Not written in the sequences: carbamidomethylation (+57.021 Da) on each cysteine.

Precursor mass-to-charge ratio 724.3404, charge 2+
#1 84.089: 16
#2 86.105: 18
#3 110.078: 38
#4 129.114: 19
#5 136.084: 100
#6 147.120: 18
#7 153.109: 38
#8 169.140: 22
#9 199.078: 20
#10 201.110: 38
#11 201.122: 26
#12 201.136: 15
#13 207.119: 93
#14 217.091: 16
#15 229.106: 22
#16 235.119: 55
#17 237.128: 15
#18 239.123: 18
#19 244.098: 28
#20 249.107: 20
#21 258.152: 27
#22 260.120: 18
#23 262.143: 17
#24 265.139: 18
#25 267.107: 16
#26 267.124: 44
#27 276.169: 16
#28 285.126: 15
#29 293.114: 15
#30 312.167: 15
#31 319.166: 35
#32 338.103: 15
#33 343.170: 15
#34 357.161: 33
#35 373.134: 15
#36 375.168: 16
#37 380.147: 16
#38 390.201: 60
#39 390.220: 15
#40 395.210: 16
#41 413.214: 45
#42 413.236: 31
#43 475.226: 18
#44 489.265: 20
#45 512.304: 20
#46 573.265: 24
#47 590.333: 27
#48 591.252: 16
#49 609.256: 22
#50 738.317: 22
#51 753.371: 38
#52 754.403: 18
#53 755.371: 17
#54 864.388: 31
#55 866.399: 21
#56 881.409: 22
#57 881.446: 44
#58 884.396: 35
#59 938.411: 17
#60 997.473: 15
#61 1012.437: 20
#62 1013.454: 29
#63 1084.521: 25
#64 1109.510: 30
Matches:
#1 AYESIENEVHEK (confidence 0.90)
Mods: none
Molecular formula: C62H94N16O24
Calculated monoisotopic mass: 1446.6627 Da
Mass error: +2.5 ppm
Bonds covered: 4 of 11
What each peak is: [(413.214, "y(3)"), (755.371, "y(6)"), (884.396, "y(7)"), (1084.521, "y(9)"), (395.210, "y(3)-H2O"), (866.399, "y(7)-H2O")]

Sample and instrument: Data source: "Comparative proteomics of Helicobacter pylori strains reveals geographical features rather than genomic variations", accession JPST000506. Digestion enzyme: trypsin.